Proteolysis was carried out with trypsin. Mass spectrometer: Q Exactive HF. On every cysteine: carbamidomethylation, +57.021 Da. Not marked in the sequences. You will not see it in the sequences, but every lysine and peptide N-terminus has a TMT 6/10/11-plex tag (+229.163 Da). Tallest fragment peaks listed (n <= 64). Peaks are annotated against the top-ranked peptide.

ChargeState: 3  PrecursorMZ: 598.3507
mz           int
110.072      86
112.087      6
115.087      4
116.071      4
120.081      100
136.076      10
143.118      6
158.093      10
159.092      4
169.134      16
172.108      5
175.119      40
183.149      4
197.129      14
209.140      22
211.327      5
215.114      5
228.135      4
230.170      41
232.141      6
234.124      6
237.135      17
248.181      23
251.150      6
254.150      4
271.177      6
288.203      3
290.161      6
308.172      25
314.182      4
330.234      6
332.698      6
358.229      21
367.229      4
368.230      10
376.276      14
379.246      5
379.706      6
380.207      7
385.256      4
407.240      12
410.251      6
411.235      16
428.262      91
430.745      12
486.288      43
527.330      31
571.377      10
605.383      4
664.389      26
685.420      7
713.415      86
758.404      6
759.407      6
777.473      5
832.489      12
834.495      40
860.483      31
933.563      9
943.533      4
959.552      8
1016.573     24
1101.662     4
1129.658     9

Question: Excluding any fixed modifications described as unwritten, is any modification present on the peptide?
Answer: Modifications to report: none.

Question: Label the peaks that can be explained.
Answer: 175.119 [y1 +R], 232.141 [y2 +G], 428.262 [y4 +PV], 527.330 [y5 +V], 664.389 [y6 +H], 332.698 [y6 2+], 777.473 [y7 +L], 834.495 [y8 +G], 933.563 [y9 +V], 358.229 [b1 +Q], 486.288 [b3 +AG], 713.415 [b5 +LN], 860.483 [b6 +F], 959.552 [b7 +V], 1016.573 [b8 +G], 1129.658 [b9 +L], 158.093 [y1-NH3], 215.114 [y2-NH3], 314.182 [y3-NH3], 410.251 [y4-H2O], 411.235 [y4-NH3], 330.234 [a1], 685.420 [a5], 832.489 [a6], 1101.662 [a9], 169.134 [internal-VP-CO], 197.129 [internal-VP], 209.140 [internal-HV-CO], 228.135 [internal-LN], 237.135 [internal-HV], 251.150 [internal-LH], 254.150 [internal-PVG], 308.172 [internal-GLH], 407.240 [internal-VGLH], 110.072 [H immonium], 112.087 [R-NH3 immonium], 120.081 [F immonium], 230.170 [tag ion]

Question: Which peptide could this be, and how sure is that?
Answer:
* QAGLNFVGLHVPVGR - 0.99

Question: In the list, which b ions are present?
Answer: b1, b3, b5, b6, b7, b8 and b9.

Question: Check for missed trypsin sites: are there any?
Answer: No missed cleavages.